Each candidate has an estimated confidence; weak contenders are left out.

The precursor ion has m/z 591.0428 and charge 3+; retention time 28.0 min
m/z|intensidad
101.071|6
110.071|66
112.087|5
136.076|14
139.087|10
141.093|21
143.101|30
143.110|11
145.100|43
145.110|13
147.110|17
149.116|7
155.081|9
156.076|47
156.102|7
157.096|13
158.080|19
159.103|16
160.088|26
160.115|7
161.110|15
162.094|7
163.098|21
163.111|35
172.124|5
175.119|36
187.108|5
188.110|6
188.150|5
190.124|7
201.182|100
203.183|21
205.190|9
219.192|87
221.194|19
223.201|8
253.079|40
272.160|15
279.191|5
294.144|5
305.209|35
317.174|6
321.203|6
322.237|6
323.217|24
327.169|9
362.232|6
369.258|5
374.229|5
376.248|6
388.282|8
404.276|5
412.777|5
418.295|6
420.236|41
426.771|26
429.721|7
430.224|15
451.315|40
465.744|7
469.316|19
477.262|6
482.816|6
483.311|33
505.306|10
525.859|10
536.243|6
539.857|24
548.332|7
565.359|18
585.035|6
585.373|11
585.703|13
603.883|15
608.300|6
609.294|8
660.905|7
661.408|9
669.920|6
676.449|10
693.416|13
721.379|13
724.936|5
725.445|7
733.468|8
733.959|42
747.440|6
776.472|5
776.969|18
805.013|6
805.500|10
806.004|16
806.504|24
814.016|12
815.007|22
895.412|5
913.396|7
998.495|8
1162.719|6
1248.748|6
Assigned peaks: 101.071 = imm Q, 305.209 = tag ion, 420.236 = b1, 426.771 = b2++, 451.315 = y1, 483.311 = b3++, 539.857 = b4++, 548.332 = y2-NH3, 565.359 = y2, 585.035 = prec-H2O+++, 585.373 = prec-NH3+++, 585.703 = prec-NH3+++ iso1, 603.883 = b5++, 660.905 = b6++, 661.408 = b6++ iso1, 676.449 = y6++, 693.416 = y3, 806.504 = y4
Peptide call: [iTRAQ8plex]-DK[iTRAQ8plex]LLQNK[iTRAQ8plex], probability 0.99
Mods: an iTRAQ 8-plex tag on the N-terminus, an iTRAQ 8-plex tag on K2 and an iTRAQ 8-plex tag on K7; Elemental formula: C58[13C]21H139N20[15N]3O21; Precursor mass error: -3.7 ppm; Explained intensity: 21%; Order not fixed by the main ion series: none

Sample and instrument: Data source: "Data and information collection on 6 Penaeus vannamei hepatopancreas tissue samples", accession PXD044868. organism=Penaeus vannamei. Conditions of this sample: material: hepatopancreas; treatment: white spot syndrome virus infection; time: 12 h post infection. Digestion: trypsin. Data acquired on Q Exactive HF.